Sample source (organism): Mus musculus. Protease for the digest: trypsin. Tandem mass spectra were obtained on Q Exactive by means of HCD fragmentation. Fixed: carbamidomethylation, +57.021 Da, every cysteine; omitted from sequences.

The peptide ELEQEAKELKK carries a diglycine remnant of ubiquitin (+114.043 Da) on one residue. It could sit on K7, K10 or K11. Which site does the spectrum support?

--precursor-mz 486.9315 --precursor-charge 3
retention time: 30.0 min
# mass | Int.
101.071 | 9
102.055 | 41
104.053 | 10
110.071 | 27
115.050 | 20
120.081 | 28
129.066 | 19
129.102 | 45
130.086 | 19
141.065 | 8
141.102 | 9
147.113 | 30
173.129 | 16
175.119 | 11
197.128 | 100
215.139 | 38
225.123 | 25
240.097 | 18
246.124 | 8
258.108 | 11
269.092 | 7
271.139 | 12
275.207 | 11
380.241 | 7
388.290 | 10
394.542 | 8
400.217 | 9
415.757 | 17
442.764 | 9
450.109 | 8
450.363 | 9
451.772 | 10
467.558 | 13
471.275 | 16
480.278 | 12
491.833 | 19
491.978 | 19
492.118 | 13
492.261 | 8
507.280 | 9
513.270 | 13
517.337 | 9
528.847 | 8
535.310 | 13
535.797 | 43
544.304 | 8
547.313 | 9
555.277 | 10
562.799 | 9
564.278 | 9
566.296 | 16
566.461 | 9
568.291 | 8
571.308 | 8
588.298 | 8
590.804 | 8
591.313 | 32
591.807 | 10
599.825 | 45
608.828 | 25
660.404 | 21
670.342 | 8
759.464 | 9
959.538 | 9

y2 at 275.207, y3 at 388.290 and y4 at 517.337 can be matched with the modification on K7, but not with it on K10. The modification must be on K7, not on K11, to fit y1 at 147.113, y2 at 275.207 and y3 at 388.290. The site is K7, and the peptide is written ELEQEAK(+114.04)ELKK.

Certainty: 0.99
Matched peaks: 147.113 [y1], 275.207 [y2], 388.290 [y3], 517.337 [y4], 759.464 [y5], 380.241 [y5++], 415.757 [y6++], 959.538 [y7], 480.278 [y7++], 544.304 [y8++], 608.828 [y9++], 129.102 [y1-H2O], 130.086 [y1-NH3], 471.275 [y7-H2O++], 535.797 [y8-NH3++], 599.825 [y9-H2O++], 225.123 [b2-H2O], 102.055 [a1], 215.139 [a2], 101.071 [immonium Q]